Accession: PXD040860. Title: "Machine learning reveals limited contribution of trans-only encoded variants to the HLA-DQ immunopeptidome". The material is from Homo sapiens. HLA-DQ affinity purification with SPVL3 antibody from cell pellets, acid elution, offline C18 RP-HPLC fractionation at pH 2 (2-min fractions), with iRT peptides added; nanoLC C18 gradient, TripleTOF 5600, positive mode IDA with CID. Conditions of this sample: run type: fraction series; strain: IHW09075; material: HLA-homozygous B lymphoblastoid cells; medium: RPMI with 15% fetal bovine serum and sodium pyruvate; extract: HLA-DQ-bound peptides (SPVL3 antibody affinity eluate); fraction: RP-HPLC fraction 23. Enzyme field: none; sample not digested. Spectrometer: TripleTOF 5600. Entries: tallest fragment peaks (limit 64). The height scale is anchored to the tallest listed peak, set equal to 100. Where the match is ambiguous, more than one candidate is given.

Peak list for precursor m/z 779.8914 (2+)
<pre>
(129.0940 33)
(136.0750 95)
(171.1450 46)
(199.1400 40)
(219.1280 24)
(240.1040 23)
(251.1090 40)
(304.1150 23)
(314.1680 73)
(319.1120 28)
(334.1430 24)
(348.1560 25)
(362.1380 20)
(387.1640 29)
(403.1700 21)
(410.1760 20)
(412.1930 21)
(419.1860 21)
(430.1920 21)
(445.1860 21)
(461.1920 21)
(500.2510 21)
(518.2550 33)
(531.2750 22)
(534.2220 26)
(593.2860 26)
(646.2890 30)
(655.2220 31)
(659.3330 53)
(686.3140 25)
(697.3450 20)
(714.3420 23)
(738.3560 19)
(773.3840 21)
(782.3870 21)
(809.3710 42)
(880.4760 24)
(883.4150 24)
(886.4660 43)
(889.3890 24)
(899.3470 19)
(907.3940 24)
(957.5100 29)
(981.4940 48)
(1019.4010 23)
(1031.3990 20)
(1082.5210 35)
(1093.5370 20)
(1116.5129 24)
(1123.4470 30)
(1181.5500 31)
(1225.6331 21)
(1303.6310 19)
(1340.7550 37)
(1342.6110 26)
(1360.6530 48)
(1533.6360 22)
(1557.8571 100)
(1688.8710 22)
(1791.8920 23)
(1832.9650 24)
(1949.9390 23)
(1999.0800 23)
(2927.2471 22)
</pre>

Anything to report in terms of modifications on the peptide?
No modification to report.

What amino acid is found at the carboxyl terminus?
Residue: leucine or isoleucine (L/I).

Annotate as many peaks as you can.
y2 +SL at 219.13, y8 at 880.48, y9 +T at 981.49, y10 +T at 1082.52, y12 +DY at 1360.65, b2 +VV at 199.14, b3 +D at 314.17, b11 at 1225.63, b13^2 +DS at 714.34, y12-H2O at 1342.61, a2 at 171.15, int(FAD) at 334.14, int(EFA) at 348.16, imm. Y at 136.08

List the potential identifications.
VVDYTTAKEFADSL [99%]

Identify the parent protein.
Ras-related protein Rab-1A (RAB1A, P62820), residues 133 to 146.

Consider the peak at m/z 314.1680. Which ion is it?
mz=314.1680; ion=b3; description=the first 3 residues (VVD), charge 1+

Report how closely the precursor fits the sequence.
The calculated m/z equals 779.8854; accordingly, the error equals +7.7 ppm.

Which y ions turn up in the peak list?
y2, y8, y9, y10 and y12.